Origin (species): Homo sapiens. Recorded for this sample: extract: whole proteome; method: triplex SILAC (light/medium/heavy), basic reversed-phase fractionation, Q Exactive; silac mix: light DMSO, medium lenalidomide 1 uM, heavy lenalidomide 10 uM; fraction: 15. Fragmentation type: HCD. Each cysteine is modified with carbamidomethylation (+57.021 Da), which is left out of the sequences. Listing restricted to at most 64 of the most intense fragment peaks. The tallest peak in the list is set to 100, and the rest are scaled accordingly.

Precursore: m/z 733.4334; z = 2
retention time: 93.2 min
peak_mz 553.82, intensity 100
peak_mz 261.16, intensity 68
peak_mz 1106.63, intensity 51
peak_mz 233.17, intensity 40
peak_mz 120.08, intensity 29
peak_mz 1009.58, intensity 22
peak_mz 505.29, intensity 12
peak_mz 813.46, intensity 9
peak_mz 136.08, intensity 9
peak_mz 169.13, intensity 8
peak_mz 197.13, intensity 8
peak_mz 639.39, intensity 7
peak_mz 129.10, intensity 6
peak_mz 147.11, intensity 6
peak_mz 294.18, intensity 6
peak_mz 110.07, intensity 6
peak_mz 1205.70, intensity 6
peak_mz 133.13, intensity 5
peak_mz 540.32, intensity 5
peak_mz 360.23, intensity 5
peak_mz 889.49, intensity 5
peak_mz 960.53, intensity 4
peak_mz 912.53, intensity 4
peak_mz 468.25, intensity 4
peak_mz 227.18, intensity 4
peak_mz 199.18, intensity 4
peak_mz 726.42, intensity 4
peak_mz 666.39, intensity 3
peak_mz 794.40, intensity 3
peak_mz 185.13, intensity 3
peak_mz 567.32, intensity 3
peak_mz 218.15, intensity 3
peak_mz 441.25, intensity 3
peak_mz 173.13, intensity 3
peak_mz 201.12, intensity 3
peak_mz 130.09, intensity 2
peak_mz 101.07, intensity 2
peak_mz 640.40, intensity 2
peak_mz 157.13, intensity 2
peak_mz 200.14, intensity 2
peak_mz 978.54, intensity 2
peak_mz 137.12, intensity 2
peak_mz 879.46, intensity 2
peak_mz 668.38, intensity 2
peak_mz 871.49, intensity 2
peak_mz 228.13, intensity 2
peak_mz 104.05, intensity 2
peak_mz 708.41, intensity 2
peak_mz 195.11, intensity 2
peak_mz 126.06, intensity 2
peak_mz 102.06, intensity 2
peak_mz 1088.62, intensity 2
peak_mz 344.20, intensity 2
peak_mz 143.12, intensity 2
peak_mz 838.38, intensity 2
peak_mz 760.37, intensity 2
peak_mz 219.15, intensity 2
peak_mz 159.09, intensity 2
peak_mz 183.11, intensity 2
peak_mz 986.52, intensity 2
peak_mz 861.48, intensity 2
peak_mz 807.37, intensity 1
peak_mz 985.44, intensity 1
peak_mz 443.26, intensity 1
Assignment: LFVPPVFVVSYAK
Confidence: 0.99
Other contenders: none close
Calculated monoisotopic mass: 1464.8381 Da
Explained intensity: 84%
Bonds covered: 10 of 12
Observed mass: 1464.852 Da
Ions assigned:
* 147.11 = y1
* 218.15 = y2
* 468.25 = y4
* 567.32 = y5
* 666.39 = y6
* 813.46 = y7
* 912.53 = y8
* 1009.58 = y9
* 505.29 = y9^2
* 1106.63 = y10
* 553.82 = y10^2
* 1205.70 = y11
* 261.16 = b2
* 360.23 = b3
* 129.10 = y1-H2O
* 130.09 = y1-NH3
* 200.14 = y2-H2O
* 201.12 = y2-NH3
* 1088.62 = y10-H2O
* 668.38 = y12-NH3^2
* 233.17 = a2
* 169.13 = internal-VP-CO
* 195.11 = internal-PP
* 197.13 = internal-VP
* 294.18 = internal-VPP
* 344.20 = internal-FVP
* 441.25 = internal-FVPP
* 540.32 = internal-PPVFV
* 639.39 = internal-PPVFVV
* 120.08 = immonium F
* 136.08 = immonium Y